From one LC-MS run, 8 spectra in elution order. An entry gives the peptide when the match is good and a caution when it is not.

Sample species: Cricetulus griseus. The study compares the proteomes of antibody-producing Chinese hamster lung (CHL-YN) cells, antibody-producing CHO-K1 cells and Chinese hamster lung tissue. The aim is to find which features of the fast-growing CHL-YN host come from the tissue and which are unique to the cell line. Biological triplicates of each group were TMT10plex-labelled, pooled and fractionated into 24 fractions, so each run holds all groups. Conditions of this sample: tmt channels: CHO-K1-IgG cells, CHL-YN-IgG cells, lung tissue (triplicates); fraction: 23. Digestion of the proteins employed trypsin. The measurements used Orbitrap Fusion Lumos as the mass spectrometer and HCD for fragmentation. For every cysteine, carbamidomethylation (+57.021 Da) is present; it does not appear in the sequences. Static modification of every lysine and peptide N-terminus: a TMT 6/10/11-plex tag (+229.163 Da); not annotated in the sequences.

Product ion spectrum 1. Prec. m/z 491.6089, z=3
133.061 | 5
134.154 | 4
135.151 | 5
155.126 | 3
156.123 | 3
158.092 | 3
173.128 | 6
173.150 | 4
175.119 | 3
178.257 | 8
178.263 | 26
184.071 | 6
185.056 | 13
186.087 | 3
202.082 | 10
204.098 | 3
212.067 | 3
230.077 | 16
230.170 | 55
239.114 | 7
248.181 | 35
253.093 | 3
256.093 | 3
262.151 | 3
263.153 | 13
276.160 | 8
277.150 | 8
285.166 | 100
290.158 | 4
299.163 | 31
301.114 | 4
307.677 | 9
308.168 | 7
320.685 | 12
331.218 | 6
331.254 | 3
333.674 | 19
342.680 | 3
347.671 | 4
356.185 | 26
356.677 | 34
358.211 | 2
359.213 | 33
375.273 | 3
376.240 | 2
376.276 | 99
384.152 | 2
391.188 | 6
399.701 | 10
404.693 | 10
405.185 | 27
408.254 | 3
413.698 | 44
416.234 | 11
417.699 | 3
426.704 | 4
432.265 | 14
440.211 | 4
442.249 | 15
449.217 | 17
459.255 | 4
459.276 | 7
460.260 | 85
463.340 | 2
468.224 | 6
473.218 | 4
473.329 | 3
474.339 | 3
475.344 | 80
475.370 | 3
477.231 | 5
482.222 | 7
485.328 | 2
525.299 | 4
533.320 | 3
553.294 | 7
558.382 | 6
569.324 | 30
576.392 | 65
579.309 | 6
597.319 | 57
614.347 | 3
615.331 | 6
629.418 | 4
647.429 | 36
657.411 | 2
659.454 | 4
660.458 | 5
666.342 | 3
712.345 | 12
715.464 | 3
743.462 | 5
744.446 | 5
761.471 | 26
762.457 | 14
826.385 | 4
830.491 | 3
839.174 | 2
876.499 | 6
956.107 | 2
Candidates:
1. ETHN(+0.98)NATVK | fairly confident, 95%
Mods: deamidation on N4
Precursor error: +0.8 ppm
Annotated peaks: internal NA-CO = 158.092; internal NA = 186.087; internal N(+0.98)N-CO = 202.082; internal N(+0.98)N = 230.077; whole tag = 230.170; internal TH = 239.114; internal HN(+0.98) = 253.093; b3-H2O++ = 290.158; b3++ = 299.163; internal N(+0.98)NA = 301.114; a1 = 331.218; b4-H2O++ = 347.671; b4++ = 356.677; b1 = 359.213; y1 = 376.276; b5-H2O++ = 404.693; b5-NH3++ = 405.185; b5++ = 413.698; a2 = 432.265; b6-H2O++ = 440.211; b2-H2O = 442.249; b6++ = 449.217; b2 = 460.260; y2 = 475.344; y3-H2O = 558.382; a3 = 569.324; y3 = 576.392; b3-H2O = 579.309; b3 = 597.319; y4-H2O = 629.418; y4 = 647.429; b4 = 712.345; y5-H2O = 743.462; y5-NH3 = 744.446; y5 = 761.471; b5 = 826.385; y6 = 876.499

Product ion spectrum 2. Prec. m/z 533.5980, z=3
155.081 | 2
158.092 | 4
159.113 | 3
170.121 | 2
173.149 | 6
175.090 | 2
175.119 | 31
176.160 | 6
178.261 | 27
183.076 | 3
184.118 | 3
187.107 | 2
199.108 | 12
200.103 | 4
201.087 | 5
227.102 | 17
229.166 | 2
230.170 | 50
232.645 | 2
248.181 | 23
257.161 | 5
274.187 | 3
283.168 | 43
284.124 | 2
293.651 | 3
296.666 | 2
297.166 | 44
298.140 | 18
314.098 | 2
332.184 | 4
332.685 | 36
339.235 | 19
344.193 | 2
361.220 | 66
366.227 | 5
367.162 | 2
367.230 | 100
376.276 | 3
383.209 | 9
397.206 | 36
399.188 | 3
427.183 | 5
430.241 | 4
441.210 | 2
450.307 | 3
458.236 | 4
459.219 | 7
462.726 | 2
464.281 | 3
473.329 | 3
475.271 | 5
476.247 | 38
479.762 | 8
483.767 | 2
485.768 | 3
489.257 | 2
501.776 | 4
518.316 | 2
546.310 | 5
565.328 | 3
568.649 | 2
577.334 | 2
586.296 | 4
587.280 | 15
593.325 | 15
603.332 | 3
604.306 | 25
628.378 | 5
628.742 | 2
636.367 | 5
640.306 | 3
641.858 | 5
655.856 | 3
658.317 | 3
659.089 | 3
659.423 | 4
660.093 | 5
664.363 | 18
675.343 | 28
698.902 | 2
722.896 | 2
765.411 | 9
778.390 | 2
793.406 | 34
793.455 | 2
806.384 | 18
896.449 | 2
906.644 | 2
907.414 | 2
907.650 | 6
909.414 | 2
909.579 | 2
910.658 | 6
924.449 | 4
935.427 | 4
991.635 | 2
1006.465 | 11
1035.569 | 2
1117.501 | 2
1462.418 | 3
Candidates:
1. HPEAEMAQN(+0.98)SVR | confident, 99%
Mods: deamidation on N9
Precursor error: +0.0 ppm
Annotated peaks: y1-NH3 = 158.092; internal SV-CO = 159.113; y1 = 175.119; internal EA-H2O = 183.076; b1++ = 184.118; internal SV = 187.107; internal PE-CO = 199.108; internal AQ = 200.103; internal EA = 201.087; internal PE = 227.102; whole tag = 230.170; b2++ = 232.645; y2-NH3 = 257.161; y2 = 274.187; y5-H2O++ = 293.651; b3++ = 297.166; internal PEA = 298.140; b4++ = 332.685; a1 = 339.235; y3-NH3 = 344.193; y3 = 361.220; b1 = 367.230; b5++ = 397.206; internal PEAE = 427.183; y4-H2O = 458.236; y4-NH3 = 459.219; b6++ = 462.726; b2 = 464.281; y4 = 476.247; a3 = 565.328; y5-H2O = 586.296; y5-NH3 = 587.280; b3 = 593.325; y5 = 604.306; a4 = 636.367; y6-NH3 = 658.317; b4 = 664.363; y6 = 675.343; a5 = 765.411; b5 = 793.406; y7 = 806.384; a6 = 896.449; b6 = 924.449; y8 = 935.427; y9 = 1006.465; y10-H2O = 1117.501

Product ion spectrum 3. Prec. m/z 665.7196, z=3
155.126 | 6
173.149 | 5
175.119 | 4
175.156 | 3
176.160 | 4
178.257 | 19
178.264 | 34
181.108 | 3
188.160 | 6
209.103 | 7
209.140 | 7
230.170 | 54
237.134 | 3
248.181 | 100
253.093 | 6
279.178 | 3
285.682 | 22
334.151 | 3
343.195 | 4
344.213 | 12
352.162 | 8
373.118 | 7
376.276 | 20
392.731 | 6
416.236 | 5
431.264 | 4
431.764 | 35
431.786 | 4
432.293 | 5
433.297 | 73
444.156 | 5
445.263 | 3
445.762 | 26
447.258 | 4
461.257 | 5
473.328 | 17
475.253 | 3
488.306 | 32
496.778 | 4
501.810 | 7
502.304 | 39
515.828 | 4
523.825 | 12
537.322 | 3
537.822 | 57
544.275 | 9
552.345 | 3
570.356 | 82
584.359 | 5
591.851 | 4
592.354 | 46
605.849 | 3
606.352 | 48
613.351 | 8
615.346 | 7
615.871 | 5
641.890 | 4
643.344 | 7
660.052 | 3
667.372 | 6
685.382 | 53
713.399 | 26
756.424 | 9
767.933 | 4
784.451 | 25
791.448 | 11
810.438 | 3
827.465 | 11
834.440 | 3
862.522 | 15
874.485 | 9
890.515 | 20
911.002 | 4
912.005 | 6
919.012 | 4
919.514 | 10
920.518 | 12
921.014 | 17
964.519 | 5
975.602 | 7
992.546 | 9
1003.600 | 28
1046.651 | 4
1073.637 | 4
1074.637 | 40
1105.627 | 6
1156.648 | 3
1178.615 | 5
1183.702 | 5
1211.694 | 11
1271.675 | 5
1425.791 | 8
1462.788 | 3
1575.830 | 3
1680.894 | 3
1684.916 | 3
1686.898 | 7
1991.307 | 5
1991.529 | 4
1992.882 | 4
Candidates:
1. FPVVTIMGHVDHGK | tentative, 45%
Annotated peaks: whole tag = 230.170; y3++ = 285.682; y4++ = 343.195; internal HVD = 352.162; y1 = 376.276; y5++ = 392.731; y2 = 433.297; y6++ = 461.257; y3-H2O = 552.345; y3 = 570.356; b9++ = 606.352; y4-H2O = 667.372; y4 = 685.382; b11++ = 713.399; y5 = 784.451; b13++ = 810.438; b8 = 1074.637; b9 = 1211.694; b11 = 1425.791

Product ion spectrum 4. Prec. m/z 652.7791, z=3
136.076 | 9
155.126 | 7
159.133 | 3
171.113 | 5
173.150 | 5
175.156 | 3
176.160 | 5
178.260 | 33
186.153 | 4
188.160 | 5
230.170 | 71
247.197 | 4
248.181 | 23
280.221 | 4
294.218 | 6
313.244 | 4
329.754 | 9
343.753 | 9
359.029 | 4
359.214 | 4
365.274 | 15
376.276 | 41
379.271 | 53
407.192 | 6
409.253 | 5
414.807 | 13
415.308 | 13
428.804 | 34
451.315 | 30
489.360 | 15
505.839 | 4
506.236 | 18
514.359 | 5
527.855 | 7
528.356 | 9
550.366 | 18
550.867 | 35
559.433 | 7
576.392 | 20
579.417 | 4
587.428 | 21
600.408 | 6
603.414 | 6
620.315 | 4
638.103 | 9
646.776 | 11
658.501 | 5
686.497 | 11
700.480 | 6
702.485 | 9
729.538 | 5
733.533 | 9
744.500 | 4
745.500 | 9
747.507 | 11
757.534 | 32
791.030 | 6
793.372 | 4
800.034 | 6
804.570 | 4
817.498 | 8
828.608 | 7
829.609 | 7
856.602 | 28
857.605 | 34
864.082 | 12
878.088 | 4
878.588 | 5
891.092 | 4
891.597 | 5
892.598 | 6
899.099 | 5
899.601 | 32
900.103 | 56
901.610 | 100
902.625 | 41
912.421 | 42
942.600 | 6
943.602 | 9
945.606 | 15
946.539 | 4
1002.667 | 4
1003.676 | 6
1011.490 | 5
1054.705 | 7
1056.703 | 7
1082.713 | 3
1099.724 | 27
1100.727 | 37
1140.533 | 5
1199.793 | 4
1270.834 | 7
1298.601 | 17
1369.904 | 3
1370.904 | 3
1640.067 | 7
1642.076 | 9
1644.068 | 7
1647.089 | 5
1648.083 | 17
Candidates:
1. KVAVPTPAKK selected as M+1 | confident, 99%
Mods: only the fixed ones
Annotated peaks: whole tag = 230.170; b1++ = 294.218; b2++ = 343.753; y1 = 376.276; b3++ = 379.271; b4++ = 428.804; y4++ = 451.315; b6++ = 527.855; b6++ 13C = 528.356; y6++ = 550.366; y6++ 13C = 550.867; a1 = 559.433; b1 = 587.428; precursor-NH3+++ = 646.776; a2 = 658.501; b2 = 686.497; a3 = 729.538; y2 = 733.533; b3 = 757.534; y3 = 804.570; a4 = 828.608; a4 13C = 829.609; b4 = 856.602; b4 13C = 857.605; y5 = 1002.667; y5 13C = 1003.676; b6 = 1054.705; y6 = 1099.724; y6 13C = 1100.727

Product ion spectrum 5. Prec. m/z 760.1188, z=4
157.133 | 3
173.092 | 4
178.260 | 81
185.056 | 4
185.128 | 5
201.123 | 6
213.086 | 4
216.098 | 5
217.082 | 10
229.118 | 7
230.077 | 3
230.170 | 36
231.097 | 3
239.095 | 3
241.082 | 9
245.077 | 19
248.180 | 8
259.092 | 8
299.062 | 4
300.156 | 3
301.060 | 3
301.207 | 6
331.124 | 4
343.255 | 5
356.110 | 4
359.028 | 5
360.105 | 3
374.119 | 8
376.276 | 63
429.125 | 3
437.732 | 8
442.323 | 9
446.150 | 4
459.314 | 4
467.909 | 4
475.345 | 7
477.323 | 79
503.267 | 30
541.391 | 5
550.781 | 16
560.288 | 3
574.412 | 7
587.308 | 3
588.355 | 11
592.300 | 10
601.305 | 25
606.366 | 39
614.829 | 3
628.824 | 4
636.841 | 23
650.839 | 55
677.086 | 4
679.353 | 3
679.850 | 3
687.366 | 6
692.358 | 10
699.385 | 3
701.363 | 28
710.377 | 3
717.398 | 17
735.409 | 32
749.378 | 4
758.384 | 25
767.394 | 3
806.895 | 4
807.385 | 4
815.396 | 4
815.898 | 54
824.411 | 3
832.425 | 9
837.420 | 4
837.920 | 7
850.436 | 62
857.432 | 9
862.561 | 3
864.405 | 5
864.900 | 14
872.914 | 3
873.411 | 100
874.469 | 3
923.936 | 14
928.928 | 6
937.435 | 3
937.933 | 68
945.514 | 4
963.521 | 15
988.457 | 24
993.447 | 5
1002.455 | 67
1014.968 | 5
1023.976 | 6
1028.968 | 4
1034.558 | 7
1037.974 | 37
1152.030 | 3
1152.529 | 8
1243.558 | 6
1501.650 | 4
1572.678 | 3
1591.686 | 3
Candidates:
1. ASN(+0.98)GSARPETVTNDDEEALDEETK | confident, 98%
Mods: deamidation on N3
Precursor error: +1.6 ppm
Annotated peaks: internal AL-CO = 157.133; internal AL = 185.128; internal TV = 201.123; internal ET-H2O = 213.086; internal TN = 216.098; internal DE-CO = 217.082; internal LD = 229.118; internal ND = 230.077; whole tag = 230.170; internal ET = 231.097; internal EE-H2O = 241.082; internal DE = 245.077; internal EE = 259.092; internal ALD = 300.156; b1 = 301.207; internal TND = 331.124; internal DEE-H2O = 356.110; internal DDE = 360.105; internal DEE = 374.119; y1 = 376.276; b7++ = 437.732; internal TNDD = 446.150; y2-H2O = 459.314; y2 = 477.323; b3 = 503.267; b9++ = 550.781; b4 = 560.288; y3-H2O = 588.355; b10-H2O++ = 592.300; b10++ = 601.305; y3 = 606.366; b11++ = 650.839; b12-H2O++ = 692.358; b12++ = 701.363; y4-H2O = 717.398; y4 = 735.409; b13-H2O++ = 749.378; b13++ = 758.384; b14-H2O++ = 806.895; b14-NH3++ = 807.385; b14++ = 815.898; y5-H2O = 832.425; y5 = 850.436; b7-NH3 = 857.432; b15-H2O++ = 864.405; b15-NH3++ = 864.900; b15++ = 873.411; b16-H2O++ = 928.928; b16++ = 937.933; y6-H2O = 945.514; y6 = 963.521; b17-H2O++ = 993.447; b17++ = 1002.455; b18-H2O++ = 1028.968; y7 = 1034.558; b18++ = 1037.974; b20++ = 1152.030

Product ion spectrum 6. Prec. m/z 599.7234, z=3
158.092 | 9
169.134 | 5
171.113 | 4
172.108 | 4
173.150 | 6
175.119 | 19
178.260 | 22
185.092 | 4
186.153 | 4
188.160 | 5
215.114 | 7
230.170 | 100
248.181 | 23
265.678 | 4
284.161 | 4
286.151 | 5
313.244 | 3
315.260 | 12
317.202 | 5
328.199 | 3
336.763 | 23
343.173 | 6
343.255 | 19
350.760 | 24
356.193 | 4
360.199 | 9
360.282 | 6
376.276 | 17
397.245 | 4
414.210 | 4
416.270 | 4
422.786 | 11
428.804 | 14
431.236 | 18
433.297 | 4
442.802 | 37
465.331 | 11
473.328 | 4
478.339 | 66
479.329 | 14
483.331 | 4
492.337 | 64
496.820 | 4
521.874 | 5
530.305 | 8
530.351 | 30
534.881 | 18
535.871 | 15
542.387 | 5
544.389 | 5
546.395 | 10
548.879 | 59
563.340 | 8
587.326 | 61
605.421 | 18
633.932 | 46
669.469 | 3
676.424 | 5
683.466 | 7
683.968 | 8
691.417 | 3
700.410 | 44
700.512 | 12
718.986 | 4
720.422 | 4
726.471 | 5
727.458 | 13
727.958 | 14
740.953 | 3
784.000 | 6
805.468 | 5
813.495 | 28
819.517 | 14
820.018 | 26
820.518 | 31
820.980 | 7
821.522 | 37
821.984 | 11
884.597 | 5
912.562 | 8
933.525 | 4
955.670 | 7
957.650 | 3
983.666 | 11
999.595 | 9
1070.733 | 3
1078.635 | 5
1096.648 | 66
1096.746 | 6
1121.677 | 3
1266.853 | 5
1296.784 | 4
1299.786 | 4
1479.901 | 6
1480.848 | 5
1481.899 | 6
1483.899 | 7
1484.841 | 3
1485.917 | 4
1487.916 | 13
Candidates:
1. LKPSVIIGVAGAGR selected as M+1 | confident, 99%
Mods: only the fixed ones
Species: Cricetulus griseus
Annotated peaks: y1-NH3 = 158.092; internal IG = 171.113; y1 = 175.119; internal PS = 185.092; y2-NH3 = 215.114; whole tag = 230.170; internal PSV = 284.161; y3-NH3 = 286.151; a1 = 315.260; y4-NH3 = 343.173; b1 = 343.255; b2++ = 350.760; y4 = 360.199; internal PSVI = 397.245; y5-NH3 = 414.210; y5 = 431.236; b4++ = 442.802; b5-H2O++ = 483.331; b5++ = 492.337; y6 = 530.305; b6++ = 548.879; y7 = 587.326; b7++ = 605.421; b8++ = 633.932; b9++ = 683.466; b9++ 13C = 683.968; y8 = 700.410; b2 = 700.512; b10++ = 718.986; y13++ = 727.458; y13++ 13C = 727.958; y9 = 813.495; b4 = 884.597; y10 = 912.562; a5 = 955.670; b5 = 983.666; y11 = 999.595; y12-H2O = 1078.635; y12 = 1096.648; b6 = 1096.746; b8 = 1266.853

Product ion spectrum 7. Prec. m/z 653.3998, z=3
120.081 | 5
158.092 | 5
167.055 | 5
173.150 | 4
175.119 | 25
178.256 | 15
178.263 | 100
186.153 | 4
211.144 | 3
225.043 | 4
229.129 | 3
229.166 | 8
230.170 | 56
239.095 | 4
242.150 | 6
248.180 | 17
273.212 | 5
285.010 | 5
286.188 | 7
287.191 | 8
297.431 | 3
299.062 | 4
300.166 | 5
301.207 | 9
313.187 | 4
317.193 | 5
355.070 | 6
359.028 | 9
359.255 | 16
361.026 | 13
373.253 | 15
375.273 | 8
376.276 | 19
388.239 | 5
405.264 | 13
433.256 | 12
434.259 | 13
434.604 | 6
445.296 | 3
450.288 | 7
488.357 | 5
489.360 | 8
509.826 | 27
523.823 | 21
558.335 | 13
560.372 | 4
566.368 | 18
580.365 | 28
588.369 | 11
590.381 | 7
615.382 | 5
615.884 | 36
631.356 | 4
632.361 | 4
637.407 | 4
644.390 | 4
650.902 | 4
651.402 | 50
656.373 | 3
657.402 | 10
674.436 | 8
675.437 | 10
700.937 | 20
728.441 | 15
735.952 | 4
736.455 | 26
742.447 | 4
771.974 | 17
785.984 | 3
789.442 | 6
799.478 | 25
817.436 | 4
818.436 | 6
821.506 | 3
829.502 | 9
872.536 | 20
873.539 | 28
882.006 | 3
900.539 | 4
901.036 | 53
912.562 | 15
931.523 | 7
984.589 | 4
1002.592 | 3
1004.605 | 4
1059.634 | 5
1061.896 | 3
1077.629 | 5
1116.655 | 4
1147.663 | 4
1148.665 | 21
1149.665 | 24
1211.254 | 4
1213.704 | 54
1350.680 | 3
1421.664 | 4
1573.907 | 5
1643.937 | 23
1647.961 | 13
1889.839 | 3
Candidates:
1. ASKPGFLAAVAAVAAR | fairly confident, 90%
Mods: only the fixed ones
Precursor error: -5.2 ppm
Annotated peaks: imm. F = 120.081; y1-NH3 = 158.092; y1 = 175.119; y2-NH3 = 229.129; whole tag = 230.170; internal AAV = 242.150; a1 = 273.212; y3-NH3 = 300.166; b1 = 301.207; internal AAVA = 313.187; y3 = 317.193; b3++ = 373.253; b2 = 388.239; b5++ = 450.288; b6++ = 523.823; y6 = 558.335; b7++ = 580.365; b8++ = 615.884; b9++ = 651.402; y7 = 657.402; b10++ = 700.937; y8 = 728.441; b11++ = 736.455; b12++ = 771.974; y14++ = 785.984; y9 = 799.478; b13++ = 821.506; y15++ = 829.502; y10 = 912.562; y11 = 1059.634; y12 = 1116.655; y13 = 1213.704

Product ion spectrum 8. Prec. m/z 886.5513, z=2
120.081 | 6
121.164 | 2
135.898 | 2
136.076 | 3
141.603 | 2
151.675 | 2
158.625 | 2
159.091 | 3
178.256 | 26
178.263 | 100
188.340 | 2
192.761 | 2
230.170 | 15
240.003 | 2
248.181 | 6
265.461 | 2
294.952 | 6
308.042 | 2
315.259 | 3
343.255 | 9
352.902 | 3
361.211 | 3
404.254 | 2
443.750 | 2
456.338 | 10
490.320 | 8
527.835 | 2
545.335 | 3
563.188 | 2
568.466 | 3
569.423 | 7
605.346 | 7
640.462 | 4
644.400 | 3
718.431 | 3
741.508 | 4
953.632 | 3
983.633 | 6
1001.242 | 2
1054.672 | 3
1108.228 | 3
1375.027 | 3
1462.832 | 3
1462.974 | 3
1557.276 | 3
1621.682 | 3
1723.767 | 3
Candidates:
1. LLLATLEAIN(+0.98)GGK | fairly confident, 90%
Mods: deamidation on N10
Precursor error: +1.1 ppm
Annotated peaks: whole tag = 230.170; a1 = 315.259; b1 = 343.255; b2 = 456.338; y3 = 490.320; b3 = 569.423; y4 = 605.346; b4 = 640.462; y5 = 718.431; b5 = 741.508; b7 = 983.633; b8 = 1054.672